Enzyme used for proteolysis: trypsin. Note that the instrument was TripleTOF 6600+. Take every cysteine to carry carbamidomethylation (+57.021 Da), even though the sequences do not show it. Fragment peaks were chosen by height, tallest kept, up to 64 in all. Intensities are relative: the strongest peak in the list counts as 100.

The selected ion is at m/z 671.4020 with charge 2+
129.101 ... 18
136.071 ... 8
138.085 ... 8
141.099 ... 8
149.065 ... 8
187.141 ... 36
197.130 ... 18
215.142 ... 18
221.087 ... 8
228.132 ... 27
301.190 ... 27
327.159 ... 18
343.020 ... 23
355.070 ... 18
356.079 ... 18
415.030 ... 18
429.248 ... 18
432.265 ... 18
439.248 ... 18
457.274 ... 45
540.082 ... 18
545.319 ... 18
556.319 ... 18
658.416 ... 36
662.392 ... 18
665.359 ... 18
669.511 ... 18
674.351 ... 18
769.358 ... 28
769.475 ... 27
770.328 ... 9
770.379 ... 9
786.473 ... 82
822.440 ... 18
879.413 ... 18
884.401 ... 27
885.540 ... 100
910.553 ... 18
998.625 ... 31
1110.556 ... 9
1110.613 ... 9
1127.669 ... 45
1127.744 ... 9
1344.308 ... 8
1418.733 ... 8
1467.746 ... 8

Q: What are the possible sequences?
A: LTELVQLLDLGK (prob. 99%)

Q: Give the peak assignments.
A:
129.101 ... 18 y1-H2O
136.071 ... 8 ?
138.085 ... 8 ?
141.099 ... 8 ?
149.065 ... 8 ?
187.141 ... 36 a2
197.130 ... 18 b2-H2O
215.142 ... 18 b2
221.087 ... 8 ?
228.132 ... 27 ?
301.190 ... 27 ?
327.159 ... 18 ?
343.020 ... 23 ?
355.070 ... 18 ?
356.079 ... 18 ?
415.030 ... 18 ?
429.248 ... 18 ?
432.265 ... 18 ?
439.248 ... 18 b4-H2O
457.274 ... 45 b4
540.082 ... 18 ?
545.319 ... 18 y5
556.319 ... 18 ?
658.416 ... 36 y6
662.392 ... 18 parent-H2O^2+
665.359 ... 18 ?
669.511 ... 18 ?
674.351 ... 18 ?
769.358 ... 28 ?
769.475 ... 27 ?
770.328 ... 9 ?
770.379 ... 9 ?
786.473 ... 82 y7
822.440 ... 18 ?
879.413 ... 18 ?
884.401 ... 27 ?
885.540 ... 100 y8
910.553 ... 18 b8
998.625 ... 31 y9
1110.556 ... 9 ?
1110.613 ... 9 ?
1127.669 ... 45 y10
1127.744 ... 9 ?
1344.308 ... 8 ?
1418.733 ... 8 ?
1467.746 ... 8 ?

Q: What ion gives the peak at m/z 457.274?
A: Identity of m/z 457.274: b4 - the first 4 residues (LTEL), charge 1+.

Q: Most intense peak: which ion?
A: The peak at m/z 885.540 is assigned to y8, which represents the last 8 residues (VQLLDLGK), charge 1+.

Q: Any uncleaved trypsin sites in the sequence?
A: None present.

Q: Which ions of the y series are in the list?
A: y5, y6, y7, y8, y9 and y10.